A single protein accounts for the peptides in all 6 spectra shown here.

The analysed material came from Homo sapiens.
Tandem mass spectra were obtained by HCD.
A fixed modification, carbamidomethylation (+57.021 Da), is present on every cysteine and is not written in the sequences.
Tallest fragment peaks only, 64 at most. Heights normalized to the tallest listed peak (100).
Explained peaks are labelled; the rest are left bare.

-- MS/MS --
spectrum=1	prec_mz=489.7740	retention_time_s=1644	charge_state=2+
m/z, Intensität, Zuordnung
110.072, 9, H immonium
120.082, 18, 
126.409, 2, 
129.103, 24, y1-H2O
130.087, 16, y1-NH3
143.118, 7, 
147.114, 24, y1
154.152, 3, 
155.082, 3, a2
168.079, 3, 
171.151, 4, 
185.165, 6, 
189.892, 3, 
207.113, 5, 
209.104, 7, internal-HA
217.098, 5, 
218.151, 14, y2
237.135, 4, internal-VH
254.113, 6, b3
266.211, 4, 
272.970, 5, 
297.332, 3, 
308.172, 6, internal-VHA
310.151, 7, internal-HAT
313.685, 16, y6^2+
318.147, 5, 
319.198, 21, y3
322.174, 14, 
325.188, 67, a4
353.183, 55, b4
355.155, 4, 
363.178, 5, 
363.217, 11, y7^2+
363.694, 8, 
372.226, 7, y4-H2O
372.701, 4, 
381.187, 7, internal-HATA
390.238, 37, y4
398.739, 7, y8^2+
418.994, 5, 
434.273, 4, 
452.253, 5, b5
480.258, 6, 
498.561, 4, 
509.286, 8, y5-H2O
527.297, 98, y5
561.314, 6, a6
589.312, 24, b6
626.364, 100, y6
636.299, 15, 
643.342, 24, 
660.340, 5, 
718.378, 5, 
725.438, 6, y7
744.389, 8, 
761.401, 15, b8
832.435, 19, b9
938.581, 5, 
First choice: (-17.03)-QAAVVHATAK (high, 99%)

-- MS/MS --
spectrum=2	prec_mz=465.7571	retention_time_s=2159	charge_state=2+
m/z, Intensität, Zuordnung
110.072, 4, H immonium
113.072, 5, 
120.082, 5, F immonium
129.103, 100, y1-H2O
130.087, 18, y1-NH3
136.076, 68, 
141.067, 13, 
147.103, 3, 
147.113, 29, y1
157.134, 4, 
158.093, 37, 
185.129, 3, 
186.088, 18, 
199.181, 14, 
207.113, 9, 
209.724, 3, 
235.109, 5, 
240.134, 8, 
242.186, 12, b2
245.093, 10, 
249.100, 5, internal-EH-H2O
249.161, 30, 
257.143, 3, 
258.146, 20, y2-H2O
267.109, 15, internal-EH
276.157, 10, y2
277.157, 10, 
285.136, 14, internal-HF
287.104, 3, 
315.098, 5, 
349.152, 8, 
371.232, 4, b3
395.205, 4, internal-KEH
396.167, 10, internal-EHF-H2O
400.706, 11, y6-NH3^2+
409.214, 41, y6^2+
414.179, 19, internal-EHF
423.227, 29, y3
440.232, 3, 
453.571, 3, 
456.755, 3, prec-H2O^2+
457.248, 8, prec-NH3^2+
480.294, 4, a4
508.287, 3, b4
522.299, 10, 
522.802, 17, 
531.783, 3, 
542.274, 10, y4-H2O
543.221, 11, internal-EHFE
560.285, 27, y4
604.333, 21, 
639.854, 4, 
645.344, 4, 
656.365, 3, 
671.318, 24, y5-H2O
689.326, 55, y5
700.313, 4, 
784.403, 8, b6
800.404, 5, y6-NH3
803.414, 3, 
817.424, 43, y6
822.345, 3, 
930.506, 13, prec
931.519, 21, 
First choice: IKEHFEK (high, 99%)

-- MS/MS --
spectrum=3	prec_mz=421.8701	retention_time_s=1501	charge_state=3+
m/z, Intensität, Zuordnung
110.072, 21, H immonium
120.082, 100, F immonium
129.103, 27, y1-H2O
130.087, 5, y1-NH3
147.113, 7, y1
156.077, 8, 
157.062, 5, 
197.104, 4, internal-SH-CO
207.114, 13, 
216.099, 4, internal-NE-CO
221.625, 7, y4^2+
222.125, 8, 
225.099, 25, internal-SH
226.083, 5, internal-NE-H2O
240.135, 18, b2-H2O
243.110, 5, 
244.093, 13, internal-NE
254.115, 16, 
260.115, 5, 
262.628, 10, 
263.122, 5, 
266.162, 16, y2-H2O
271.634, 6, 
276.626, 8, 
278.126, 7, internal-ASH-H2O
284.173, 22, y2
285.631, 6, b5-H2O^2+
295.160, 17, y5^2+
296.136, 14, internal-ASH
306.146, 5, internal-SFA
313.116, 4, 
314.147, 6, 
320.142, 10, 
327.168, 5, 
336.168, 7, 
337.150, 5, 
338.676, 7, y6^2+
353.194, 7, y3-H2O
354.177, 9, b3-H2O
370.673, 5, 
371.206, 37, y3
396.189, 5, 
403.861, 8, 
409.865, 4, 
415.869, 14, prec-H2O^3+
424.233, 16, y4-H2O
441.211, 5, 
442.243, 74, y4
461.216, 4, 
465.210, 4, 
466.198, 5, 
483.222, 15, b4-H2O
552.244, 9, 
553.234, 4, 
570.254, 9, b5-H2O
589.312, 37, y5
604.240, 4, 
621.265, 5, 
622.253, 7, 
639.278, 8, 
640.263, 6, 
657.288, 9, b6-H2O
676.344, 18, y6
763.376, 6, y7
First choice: EKNESSFASHK (high, 99%)

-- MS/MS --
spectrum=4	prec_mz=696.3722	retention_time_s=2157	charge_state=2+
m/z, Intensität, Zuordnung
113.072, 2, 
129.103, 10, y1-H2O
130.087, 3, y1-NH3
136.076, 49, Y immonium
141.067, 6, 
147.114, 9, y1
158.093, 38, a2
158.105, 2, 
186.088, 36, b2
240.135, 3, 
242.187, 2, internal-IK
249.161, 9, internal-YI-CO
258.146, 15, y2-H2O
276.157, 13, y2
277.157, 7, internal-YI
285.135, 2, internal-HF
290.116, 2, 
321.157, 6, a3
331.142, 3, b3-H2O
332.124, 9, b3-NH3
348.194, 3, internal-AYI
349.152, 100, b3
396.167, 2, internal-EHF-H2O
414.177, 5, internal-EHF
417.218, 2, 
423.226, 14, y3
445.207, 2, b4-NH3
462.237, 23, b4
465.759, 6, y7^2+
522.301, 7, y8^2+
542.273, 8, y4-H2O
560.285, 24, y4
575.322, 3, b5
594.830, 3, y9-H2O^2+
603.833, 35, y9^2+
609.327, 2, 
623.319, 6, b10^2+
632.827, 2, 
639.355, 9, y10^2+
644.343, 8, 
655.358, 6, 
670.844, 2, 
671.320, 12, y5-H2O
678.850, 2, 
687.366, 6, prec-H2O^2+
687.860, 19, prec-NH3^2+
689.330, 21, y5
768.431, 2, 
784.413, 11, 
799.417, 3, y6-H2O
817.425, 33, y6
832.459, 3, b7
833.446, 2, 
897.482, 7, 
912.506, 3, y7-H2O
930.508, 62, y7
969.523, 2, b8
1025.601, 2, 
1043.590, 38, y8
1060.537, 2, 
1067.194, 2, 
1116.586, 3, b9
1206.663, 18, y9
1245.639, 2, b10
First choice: NAYIIKEHFEK (high, 99%)

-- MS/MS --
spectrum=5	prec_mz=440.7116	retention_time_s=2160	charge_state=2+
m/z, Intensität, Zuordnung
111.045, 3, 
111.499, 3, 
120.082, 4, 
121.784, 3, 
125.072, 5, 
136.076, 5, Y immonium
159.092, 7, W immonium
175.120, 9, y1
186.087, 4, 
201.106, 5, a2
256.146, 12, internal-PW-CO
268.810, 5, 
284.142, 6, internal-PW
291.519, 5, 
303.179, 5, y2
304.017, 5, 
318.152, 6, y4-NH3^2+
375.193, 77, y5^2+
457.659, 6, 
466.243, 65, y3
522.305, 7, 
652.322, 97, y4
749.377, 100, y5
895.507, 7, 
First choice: MPWYQR (high, 99%)

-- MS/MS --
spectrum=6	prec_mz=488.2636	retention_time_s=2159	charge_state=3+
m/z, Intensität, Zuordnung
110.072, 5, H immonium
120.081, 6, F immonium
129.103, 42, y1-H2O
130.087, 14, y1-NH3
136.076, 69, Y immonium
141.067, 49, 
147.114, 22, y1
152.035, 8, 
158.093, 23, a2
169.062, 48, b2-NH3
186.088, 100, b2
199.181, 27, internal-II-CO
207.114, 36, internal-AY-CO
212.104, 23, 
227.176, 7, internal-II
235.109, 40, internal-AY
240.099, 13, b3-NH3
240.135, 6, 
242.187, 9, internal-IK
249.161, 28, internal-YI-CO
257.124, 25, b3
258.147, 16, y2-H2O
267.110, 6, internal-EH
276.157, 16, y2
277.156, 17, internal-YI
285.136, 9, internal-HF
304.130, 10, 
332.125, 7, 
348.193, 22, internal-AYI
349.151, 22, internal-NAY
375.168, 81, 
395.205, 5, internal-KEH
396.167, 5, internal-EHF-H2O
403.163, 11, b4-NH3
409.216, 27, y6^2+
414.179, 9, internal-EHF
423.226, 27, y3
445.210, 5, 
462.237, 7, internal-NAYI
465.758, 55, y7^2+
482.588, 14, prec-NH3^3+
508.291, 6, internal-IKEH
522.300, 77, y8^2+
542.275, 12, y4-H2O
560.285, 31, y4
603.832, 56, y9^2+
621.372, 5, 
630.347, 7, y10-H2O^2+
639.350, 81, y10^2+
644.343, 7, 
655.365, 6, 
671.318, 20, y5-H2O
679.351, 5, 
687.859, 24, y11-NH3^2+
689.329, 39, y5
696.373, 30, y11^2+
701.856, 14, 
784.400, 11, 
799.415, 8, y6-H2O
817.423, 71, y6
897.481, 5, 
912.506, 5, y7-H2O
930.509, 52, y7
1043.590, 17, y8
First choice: ANAYIIKEHFEK (high, 99%)

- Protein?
  Regulator of microtubule dynamics protein 1 (RMDN1, Q96DB5).

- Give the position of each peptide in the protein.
  QAAVVHATAK (73-82), EKNESSFASHK (155-165), ANAYIIKEHFEK (185-196), NAYIIKEHFEK (186-196), IKEHFEK (190-196), MPWYQR (221-226).

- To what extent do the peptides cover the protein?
  They cover 39 of 314 residues (12%).